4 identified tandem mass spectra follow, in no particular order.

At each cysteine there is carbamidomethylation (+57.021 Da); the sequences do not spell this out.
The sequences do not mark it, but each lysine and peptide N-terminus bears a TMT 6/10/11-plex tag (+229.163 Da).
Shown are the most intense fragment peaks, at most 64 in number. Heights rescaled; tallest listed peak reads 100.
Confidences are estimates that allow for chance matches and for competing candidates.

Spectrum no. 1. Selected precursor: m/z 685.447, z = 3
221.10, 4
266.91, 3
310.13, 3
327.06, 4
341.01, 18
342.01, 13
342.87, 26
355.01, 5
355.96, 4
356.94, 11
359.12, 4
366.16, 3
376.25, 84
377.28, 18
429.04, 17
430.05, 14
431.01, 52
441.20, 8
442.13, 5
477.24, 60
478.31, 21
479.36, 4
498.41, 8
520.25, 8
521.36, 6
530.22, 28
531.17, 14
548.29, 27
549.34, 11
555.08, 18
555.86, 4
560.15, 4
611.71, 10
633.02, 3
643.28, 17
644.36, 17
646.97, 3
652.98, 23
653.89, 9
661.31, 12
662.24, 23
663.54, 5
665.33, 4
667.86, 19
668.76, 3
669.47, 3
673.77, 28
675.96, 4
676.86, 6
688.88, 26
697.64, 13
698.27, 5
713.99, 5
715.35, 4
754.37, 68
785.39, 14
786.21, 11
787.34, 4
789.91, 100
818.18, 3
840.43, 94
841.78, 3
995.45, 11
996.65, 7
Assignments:
376.25: y1 +K
477.24: y2 +T
548.29: y3 +A
661.31: y4 +L
785.39: b5
995.45: b7 +PI
498.41: b7^2+
555.08: b8^2+ +I
697.64: b11^2+ +LTA
754.37: b12^2+ +L
789.91: b13^2+ +A
840.43: b14^2+ +T
643.28: y4-H2O
715.35: y5-NH3
652.98: b10-H2O^2+
530.22: y8^2+ or y3-H2O
644.36: y4-NH3 or a4
377.28: y1 13C
478.31: y2 13C
549.34: y3 13C
996.65: b7 13C
Top candidate: SLELLPIILTALATK (confidence 0.99)
Mods: only the fixed ones | Explained intensity: 61% | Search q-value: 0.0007 | Species: Homo sapiens | Precursor neutral mass: 2053.319 Da

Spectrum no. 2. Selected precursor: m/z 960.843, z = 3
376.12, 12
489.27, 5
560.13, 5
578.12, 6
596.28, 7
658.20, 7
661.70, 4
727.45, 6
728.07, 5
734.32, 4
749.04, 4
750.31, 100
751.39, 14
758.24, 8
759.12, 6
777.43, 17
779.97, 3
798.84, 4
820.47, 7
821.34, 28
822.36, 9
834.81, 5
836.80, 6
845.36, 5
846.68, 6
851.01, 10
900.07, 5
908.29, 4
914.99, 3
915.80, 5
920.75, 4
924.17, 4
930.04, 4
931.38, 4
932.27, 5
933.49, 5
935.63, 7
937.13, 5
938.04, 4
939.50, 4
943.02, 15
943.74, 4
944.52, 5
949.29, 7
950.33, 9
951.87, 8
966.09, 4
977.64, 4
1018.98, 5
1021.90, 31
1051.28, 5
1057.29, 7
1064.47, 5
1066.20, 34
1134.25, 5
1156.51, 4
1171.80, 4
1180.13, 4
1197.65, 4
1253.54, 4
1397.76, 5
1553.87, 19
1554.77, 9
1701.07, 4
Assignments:
376.12: y1 +K
596.28: y3 +GY
750.31: y5 +PG
821.34: y6 +A
950.33: y7 +E
658.20: b3 +LEW
1197.65: b8
1397.76: b10 +AE
1553.87: b12 +GV
777.43: b12^2+
851.01: b13^2+ +F
966.09: b15^2+ +ET
1066.20: b17^2+ +EA
1021.90: b16-H2O^2+
751.39: y5 13C
822.36: y6 13C
1554.77: b12 13C
Top candidate: LEWPLTEVAEGVFETEAPGGYK (confidence 0.99)
Mods: only the fixed ones | Explained intensity: 57% | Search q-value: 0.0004 | Species: Homo sapiens | Precursor neutral mass: 2879.507 Da

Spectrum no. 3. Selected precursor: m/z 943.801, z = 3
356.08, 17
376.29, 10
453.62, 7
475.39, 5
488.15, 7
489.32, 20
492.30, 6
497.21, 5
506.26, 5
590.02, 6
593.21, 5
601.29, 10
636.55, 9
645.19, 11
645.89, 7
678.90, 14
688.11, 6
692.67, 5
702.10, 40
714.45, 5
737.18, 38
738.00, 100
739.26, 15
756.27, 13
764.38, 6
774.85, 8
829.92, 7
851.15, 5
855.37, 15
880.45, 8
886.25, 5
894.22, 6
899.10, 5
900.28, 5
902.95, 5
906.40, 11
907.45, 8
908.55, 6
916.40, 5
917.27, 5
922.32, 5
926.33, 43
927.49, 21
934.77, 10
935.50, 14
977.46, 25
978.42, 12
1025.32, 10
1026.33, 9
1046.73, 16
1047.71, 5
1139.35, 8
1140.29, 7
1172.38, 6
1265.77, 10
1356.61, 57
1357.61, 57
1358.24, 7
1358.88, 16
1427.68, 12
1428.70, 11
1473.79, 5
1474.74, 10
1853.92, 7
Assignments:
764.38: y8
851.15: y9 +S
1025.32: y11 +SS
1172.38: y12 +F
1356.61: y14 +PS
678.90: y14^2+
1427.68: y15 +A
714.45: y15^2+
1046.73: y22^2+
488.15: b2 +EE
601.29: b3 +L
906.40: b6 +HPA
453.62: b6^2+
977.46: b7 +A
489.32: b7^2+
645.19: b10^2+ +PSQ
702.10: b11^2+ +L
1473.79: b12 +A
737.18: b12^2+
902.95: b15^2+ +PSF
907.45: b6 13C
978.42: b7 13C
1357.61: y14 13C
1428.70: y15 13C
Top candidate: EELHPAAPSQLAPSFSSSSSSSSGPR (confidence 0.99)
Mods: only the fixed ones | Explained intensity: 46% | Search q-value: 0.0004 | Species: Homo sapiens | Precursor neutral mass: 2828.381 Da

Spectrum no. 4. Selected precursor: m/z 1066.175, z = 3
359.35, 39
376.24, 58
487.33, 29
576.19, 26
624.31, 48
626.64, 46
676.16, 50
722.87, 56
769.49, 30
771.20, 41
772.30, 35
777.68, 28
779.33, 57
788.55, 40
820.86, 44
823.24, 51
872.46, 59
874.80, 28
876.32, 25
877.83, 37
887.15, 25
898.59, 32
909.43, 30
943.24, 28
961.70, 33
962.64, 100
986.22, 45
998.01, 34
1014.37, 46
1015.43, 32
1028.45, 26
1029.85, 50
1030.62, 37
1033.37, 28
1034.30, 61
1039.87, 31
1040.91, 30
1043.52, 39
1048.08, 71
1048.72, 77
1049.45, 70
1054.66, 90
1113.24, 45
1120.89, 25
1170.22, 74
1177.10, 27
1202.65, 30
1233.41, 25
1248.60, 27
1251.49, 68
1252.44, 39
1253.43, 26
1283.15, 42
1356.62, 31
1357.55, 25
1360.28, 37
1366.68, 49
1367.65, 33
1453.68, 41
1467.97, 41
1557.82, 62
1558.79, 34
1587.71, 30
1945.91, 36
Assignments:
376.24: y1 +K
676.16: y4 +GNE
823.24: y5 +F
1251.49: y9
1366.68: y10 +D
1453.68: y11 +S
820.86: y12^2+ +W
624.31: b4
771.20: b5 +F
1557.82: b12
779.33: b12^2+
872.46: b13^2+ +W
1945.91: b15 +SD
487.33: y2-H2O
1233.41: y9-H2O
1120.89: b18-H2O^2+
1028.45: a8
1252.44: y9 13C
1367.65: y10 13C
1558.79: b12 13C
Top candidate: EPPAFGPMCDLLWSDPSEDFGNEK (confidence 0.90)
Mods: only the fixed ones | Explained intensity: 33% | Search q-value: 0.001 | Species: Homo sapiens | Precursor neutral mass: 3195.503 Da

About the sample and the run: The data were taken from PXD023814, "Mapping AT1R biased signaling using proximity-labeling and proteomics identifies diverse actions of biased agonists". The biological source of the sample is Homo sapiens. The enzyme used for digestion was trypsin. Note that fragmentation was by CID. MS2 resolution: low (0.5 m/z tolerance).